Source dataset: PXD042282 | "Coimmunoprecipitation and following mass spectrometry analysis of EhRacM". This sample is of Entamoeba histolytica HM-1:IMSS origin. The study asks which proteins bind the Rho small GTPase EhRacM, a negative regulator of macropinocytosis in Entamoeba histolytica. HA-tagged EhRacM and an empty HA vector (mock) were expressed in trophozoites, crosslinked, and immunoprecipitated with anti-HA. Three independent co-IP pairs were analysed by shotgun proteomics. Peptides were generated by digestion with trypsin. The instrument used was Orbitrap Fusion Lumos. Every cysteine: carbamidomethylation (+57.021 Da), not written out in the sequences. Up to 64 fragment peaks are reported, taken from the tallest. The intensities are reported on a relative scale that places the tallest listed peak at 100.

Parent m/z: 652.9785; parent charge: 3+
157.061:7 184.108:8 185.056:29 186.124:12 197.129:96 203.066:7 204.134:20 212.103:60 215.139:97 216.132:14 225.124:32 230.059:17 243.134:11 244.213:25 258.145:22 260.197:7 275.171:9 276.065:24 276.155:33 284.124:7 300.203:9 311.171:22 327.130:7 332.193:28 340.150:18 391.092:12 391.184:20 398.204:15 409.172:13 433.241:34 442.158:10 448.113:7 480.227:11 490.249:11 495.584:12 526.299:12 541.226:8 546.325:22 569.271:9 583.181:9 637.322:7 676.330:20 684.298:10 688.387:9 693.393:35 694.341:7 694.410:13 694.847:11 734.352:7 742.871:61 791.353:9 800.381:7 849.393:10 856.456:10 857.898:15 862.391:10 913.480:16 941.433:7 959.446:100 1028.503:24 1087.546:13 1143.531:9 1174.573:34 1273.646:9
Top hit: EIDDPNVSKPADWVDEK (confident, 99%)
Elemental formula: C85H129N21O32
Error: +1.2 ppm
Bond coverage: 14 of 16
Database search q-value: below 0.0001
Taxon: Entamoeba histolytica
Precursor neutral mass: 1955.914 Da
Order not shown by the fragments: E1-I2, E16-K17
Fragment ions:
ion	m/z
int PN-28	184.108
int PN	212.103
a2	215.139
int SK	216.132
b2-18	225.124
b2	243.134
y2-18	258.145
y2	276.155
int PAD	284.124
int PNV	311.171
int DPN	327.130
b3-18	340.150
y3	391.184
int PNVS	398.204
int DDPN	442.158
y8^2+	480.227
y4	490.249
int PNVSK	526.299
int PADWV	569.271
y11^2+	637.322
y5	676.330
int PADWVD	684.298
y12^2+	694.341
y12^2+ iso1	694.847
b13^2+	734.352
y13^2+	742.871
y6	791.353
y14^2+	800.381
y15-17^2+	849.393
y15^2+	857.898
y7	862.391
y8-18	941.433
y8	959.446
y9	1087.546
y10	1174.573
y11	1273.646
Looks chimeric with: CDDGYFLTGAGK [z=2] - y2 204.134, y3 275.171, b2 276.065, y4 332.193, b3 391.092, y5 433.241, b4 448.113, y6 546.325, y7 693.393, y8 856.456, y9 913.480, y10 1028.503, y11 1143.531